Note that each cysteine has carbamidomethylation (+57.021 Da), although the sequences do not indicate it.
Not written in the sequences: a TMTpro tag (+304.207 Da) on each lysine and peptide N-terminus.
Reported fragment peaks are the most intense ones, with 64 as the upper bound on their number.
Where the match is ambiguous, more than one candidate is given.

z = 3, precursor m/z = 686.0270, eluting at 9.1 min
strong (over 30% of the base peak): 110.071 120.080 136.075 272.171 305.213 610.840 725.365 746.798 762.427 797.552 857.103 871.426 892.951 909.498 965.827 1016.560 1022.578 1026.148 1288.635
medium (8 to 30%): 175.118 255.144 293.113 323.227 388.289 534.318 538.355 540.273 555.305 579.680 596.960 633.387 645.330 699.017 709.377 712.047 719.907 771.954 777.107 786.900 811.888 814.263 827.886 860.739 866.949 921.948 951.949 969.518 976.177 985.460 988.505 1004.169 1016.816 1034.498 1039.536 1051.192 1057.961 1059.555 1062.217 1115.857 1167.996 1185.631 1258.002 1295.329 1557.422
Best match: QTVEFLYEENGGIPR (confidence 99%)
Modified residues: only the fixed ones
Elemental formula: C86[13C]7H143N21[15N]2O29
Theoretical neutral mass: 2055.0598 Da
Explained intensity: 35%
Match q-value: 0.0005
Peak labels: 120.080 [imm F]; 136.075 [imm Y]; 175.118 [y1]; 255.144 [y2-NH3]; 272.171 [y2]; 305.213 [intact tag]; 534.318 [b2]; 633.387 [b3]; 725.365 [y7-NH3]; 762.427 [b4]; 871.426 [y8]; 909.498 [b5]; 1022.578 [b6]; 1034.498 [y9]; 1185.631 [b7]

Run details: The material is from Homo sapiens. Experimental condition: run type: fraction series; material: spinal cord tissue; extract: high-pH reversed-phase peptide fraction; fraction: 60. Protease: trypsin. Fragmentation was carried out by HCD, with Orbitrap Astral as the instrument.